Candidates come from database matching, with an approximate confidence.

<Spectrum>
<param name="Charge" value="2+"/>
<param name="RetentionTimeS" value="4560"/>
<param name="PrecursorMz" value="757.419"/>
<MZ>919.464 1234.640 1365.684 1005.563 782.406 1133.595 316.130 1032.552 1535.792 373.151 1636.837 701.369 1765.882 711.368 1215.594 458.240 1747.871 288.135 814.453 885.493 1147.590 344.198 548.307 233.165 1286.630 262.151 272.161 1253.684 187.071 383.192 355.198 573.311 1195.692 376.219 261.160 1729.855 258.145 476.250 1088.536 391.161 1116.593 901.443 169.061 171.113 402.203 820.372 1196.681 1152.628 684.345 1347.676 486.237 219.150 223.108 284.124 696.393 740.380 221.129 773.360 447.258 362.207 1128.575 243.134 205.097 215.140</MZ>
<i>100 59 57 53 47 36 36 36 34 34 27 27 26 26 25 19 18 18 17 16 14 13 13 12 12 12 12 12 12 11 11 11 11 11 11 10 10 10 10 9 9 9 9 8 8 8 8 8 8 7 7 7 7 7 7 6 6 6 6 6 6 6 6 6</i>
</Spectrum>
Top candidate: FLTFPTLEALAYK [high]
Mods: none; Elemental formula: C75H112N14O19; Calculated mass: 1512.8228 Da; Share of listed intensity explained: 12%; Cleavages seen: 3 of 12; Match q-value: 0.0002; Source protein: Universal bacterial protein YeaZ (yeaZ, A0A0B7GSZ8); Observed mass: 1512.823 Da; Residues the ladder does not order: F1-L2, P5-K13
Assignments: 1005.563 = y_9 | 344.198 = b_3-H2O | 548.307 = y_5-NH3 | 233.165 = a_2 | 1253.684 = y_11 | 261.160 = b_2 | 1152.628 = y_10 | 362.207 = b_3
Likely interfering peptide: FVAETMLSEMQNAGSGNIDFAIQNAGGVR [z=4] - 573.311 = y_6 | 701.369 = y_7 | 814.453 = y_8 | 885.493 = y_9 | 1032.552 = y_10 | 1147.590 = y_11

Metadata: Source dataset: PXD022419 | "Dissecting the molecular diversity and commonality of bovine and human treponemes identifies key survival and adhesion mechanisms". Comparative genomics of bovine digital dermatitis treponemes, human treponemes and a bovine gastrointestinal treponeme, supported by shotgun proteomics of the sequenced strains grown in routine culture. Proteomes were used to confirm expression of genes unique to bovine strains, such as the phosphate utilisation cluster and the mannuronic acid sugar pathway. Experimental condition: organism: Treponema phagedenis; material: cell pellet. Enzyme: trypsin. Measurements were performed with Q Exactive as the instrument.